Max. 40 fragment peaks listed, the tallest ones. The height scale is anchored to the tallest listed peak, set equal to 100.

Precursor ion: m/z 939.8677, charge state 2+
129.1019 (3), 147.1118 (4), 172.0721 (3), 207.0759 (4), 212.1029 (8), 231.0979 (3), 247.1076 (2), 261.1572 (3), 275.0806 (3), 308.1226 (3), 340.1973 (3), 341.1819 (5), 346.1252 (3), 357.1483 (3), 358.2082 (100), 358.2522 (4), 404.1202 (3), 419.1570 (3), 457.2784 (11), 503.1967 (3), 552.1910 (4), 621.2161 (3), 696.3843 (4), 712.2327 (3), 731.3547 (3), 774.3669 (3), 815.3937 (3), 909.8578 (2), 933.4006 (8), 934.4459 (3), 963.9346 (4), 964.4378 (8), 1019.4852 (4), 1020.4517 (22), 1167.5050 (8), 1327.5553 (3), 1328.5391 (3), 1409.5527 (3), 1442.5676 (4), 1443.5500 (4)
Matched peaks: y1 +K (147.1118); y2 +N (261.1572); y3 +P (358.2082); y4 +V (457.2784); y6 +NC[+57.0215] (731.3547); y8 +DS (933.4006); y9 +S (1020.4517); y10 +F (1167.5050); y11 +C[+57.0215] (1327.5553); y12 +D (1442.5676); b1 +[+43.0058]-Y (207.0759); b2 +T (308.1226); b4 +ED (552.1910); b5 +C[+57.0215] (712.2327); y1-H2O (129.1019); y3-H2O (340.1973); y3-NH3 (341.1819); b3-H2O (419.1570); PN internal (212.1029); TE internal (231.0979); NC[+57.0215] internal (275.0806); TED internal (346.1252)
Peptide call: [+43.0058]-YTEDC[+57.0215]FSDSNC[+57.0215]VPNK (99%)
Formula: C76H111N21O31S2
Calculated monoisotopic mass: 1877.7196 Da
Precursor mass error: +0.6 ppm
Intensity explained: 77%
Backbone bonds with an ion: 12 of 14
Protein match: Zinc finger protein 644 (ZNF644, Q9H582)
Position in protein: 303-317
Organism: Homo sapiens
Stretches of unproven order: D8-S9, N10-C11

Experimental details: Source organism: Homo sapiens. The sample: strain: U2OS; treatment: hydroxyurea; time: 2 h; extract: His10-SUMO-2 conjugate purification (denaturing). Proteins were subjected to digestion with trypsin. The fragmentation method was HCD.